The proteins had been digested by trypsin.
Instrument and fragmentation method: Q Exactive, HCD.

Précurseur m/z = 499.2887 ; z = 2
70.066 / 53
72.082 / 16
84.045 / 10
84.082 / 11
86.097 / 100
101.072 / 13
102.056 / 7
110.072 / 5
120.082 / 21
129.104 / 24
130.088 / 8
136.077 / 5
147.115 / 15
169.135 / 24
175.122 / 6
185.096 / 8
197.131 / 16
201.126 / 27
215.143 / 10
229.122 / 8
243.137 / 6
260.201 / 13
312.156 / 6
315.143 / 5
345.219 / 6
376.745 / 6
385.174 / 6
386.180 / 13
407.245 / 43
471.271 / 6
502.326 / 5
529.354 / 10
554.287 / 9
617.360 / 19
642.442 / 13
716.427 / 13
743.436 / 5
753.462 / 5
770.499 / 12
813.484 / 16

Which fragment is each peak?
imm. P = 70.066 | imm. V = 72.082 | imm. E-H2O = 84.045 | imm. K-NH3 = 84.082 | imm. L/I = 86.097 | imm. E = 102.056 | y1-H2O = 129.104 | y1-NH3 = 130.088 | y1 = 147.115 | internal-PV-CO = 169.135 | b2 = 185.096 | internal-PV = 197.131 | internal-DL-CO = 201.126 | internal-LE-CO = 215.143 | internal-DL = 229.122 | internal-LE = 243.137 | y2 = 260.201 | y7++ = 407.245 | y4 = 502.326 | internal-PVDLE = 554.287 | y5 = 617.360 | y6 = 716.427 | y7 = 813.484

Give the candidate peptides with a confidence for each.
1) (+42.01)-AAPVDLELK | 99%

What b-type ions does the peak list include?
b2.

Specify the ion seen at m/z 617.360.
Identity of m/z 617.360: y5 - the last 5 residues (DLELK), charge 1+.

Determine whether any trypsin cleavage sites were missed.
None were missed.